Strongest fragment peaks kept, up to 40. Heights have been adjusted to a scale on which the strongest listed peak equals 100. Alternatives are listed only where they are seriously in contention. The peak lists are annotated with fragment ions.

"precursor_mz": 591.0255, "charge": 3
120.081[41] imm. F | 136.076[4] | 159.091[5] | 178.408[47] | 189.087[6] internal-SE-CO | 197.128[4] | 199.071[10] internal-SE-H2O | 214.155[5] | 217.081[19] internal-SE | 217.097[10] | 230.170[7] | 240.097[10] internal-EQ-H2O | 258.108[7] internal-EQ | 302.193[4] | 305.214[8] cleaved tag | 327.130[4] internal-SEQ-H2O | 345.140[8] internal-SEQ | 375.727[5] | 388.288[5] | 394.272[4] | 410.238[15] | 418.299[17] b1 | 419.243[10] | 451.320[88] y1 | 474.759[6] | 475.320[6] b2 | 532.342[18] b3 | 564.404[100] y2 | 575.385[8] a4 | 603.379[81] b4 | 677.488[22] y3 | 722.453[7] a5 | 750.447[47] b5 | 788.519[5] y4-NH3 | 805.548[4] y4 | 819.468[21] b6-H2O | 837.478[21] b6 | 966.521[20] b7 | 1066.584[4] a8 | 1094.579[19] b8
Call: [+304.2071]-IGGAFSEQILK[+304.2071]
Probability: 99%
Theoretical neutral mass: 1770.0537 Da
Precursor mass error: +0.6 ppm
Explained intensity: 82%
Bond coverage: 10 of 10
Protein: NADP-dependent malic enzyme (ME1, P48163)
Residues: 382-392
Protein's organism: Homo sapiens
Measured neutral mass: 1770.055 Da
Peptide ends: one end was not made by the enzyme

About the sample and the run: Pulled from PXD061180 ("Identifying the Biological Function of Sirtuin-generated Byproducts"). Source organism: Homo sapiens. Sample details: strain: HCT116; material: cell lysate; extract: soluble fraction after 48-58 °C heat gradient; multiplexed treatments: water control, O-acetyl-ADP-ribose, ADP-ribose, nicotinamide, NAD, AMP (1 mM each). enzyme=trypsin. Spectra were recorded on Orbitrap Fusion Lumos using HCD fragmentation.